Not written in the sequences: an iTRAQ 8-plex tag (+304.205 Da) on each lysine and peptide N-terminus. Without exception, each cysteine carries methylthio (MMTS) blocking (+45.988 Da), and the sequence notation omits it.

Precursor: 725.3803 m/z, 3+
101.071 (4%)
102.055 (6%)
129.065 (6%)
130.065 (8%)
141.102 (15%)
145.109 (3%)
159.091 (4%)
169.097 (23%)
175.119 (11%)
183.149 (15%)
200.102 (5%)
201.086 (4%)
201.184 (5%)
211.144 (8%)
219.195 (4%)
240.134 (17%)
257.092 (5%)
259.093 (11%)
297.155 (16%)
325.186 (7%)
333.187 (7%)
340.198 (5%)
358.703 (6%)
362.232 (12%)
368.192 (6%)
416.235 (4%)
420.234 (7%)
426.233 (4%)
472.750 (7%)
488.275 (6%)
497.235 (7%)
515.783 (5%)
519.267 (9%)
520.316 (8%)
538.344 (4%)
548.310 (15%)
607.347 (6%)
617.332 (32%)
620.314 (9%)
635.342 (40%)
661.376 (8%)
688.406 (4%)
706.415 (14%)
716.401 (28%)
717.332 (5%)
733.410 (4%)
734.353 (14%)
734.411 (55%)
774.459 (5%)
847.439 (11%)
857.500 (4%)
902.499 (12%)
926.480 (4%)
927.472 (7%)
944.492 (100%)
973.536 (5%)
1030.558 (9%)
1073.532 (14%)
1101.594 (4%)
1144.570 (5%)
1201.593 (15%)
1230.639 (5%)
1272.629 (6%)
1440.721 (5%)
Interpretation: GWSVPAAGAEPLNTWSAR - firm
Molecular formula: C91[13C]7H148N27[15N]O28
Calculated mass: 2173.1223 Da
Precursor error: -1.5 ppm
Bond coverage: 15 of 17
Measured neutral mass: 2173.119 Da
Residues whose order the peaks leave open: P5-A6, S16-A17
Peak annotations: 944.49 = y8 | 734.41 = b4 | 635.34 = b3 | 617.33 = b3-H2O | 716.40 = b4-H2O | 169.10 = internal-PA | 240.13 = internal-PAA | 297.16 = internal-PAAG | 183.15 = internal-PL-CO | 141.10 = internal-PA-CO | 548.31 = b2 | 1201.59 = y11 | 734.35 = y6 | 1073.53 = y9 | 706.42 = a4 | 902.50 = b6 | 362.23 = b1 | 847.44 = y7 | 175.12 = y1 | 519.27 = y4 | 620.31 = y5 | 1030.56 = b8 | 520.32 = a2 | 211.14 = internal-PL | 333.19 = y3 | 927.47 = y8-NH3 | 472.75 = y8 2+ | 325.19 = internal-PLN | 497.24 = internal-PAAGAE | 1272.63 = y12 | 102.06 = imm. E | 129.07 = internal-AG | 607.35 = a3 | 368.19 = internal-PAAGA | 973.54 = b7 | 1144.57 = y10 | 1230.64 = b10 | 717.33 = y6-NH3 | 200.10 = internal-AAG | 1440.72 = y14 | 101.07 = internal-AG-CO | 201.09 = internal-AE | 426.23 = internal-PLNT | 926.48 = y8-H2O | 1101.59 = b9 | 159.09 = imm. W

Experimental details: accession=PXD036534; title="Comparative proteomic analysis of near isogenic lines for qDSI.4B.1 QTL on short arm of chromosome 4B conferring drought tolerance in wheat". The sample material stems from Triticum aestivum. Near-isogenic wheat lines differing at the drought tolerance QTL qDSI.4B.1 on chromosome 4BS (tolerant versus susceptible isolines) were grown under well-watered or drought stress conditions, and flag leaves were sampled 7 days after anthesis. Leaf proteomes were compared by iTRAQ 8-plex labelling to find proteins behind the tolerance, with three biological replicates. Enzyme used for proteolysis: trypsin. Tandem mass spectra were obtained on Q Exactive HF.